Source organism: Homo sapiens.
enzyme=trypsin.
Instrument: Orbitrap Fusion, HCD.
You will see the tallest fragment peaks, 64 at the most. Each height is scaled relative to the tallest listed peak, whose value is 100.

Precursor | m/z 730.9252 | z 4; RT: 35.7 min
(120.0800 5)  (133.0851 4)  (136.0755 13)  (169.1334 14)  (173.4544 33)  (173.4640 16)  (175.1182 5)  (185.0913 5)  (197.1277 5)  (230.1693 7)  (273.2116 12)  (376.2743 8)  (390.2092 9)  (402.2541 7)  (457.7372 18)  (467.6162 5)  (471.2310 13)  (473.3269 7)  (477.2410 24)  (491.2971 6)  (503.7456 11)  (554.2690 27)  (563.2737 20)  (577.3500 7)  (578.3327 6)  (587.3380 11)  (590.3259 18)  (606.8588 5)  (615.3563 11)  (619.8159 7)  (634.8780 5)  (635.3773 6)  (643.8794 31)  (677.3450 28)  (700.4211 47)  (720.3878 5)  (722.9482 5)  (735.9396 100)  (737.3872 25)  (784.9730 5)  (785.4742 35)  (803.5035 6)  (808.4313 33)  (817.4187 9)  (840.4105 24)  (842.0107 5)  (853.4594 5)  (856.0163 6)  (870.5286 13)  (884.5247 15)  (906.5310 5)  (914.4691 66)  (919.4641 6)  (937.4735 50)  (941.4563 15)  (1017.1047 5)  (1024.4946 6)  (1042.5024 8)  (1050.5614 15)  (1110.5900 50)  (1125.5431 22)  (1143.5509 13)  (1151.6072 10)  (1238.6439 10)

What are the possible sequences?
* [TMT6plex]-K[TMT6plex]TDPWSLLAVLGAPVPSDLQAQR | 0.99

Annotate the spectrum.
169.1334: internal PV-CO
175.1182: y1
185.0913: internal PS
197.1277: internal PV
230.1693: tag ion
402.2541: b3^2+
457.7372: y8^2+
578.3327: b6-H2O^2+
587.3380: b6^2+
615.3563: y5
634.8780: b7-H2O^2+
635.3773: b7-H2O^2+ 13C
643.8794: b7^2+
700.4211: b8^2+
735.9396: b9^2+
785.4742: b10^2+
803.5035: b3
817.4187: y7
842.0107: b11^2+
870.5286: b12^2+
914.4691: y8
1110.5900: y10
1238.6439: y12
Probable co-eluting peptide: [TMT6plex]-FAGGDYTTTIEAFISASGR (3+), giving y4 390.2092, y5 477.2410, y6 590.3259, b5 677.3450, y8 808.4313, b6 840.4105, y9 937.4735, b7 941.4563, b8 1042.5024, y10 1050.5614, b9 1143.5509, y11 1151.6072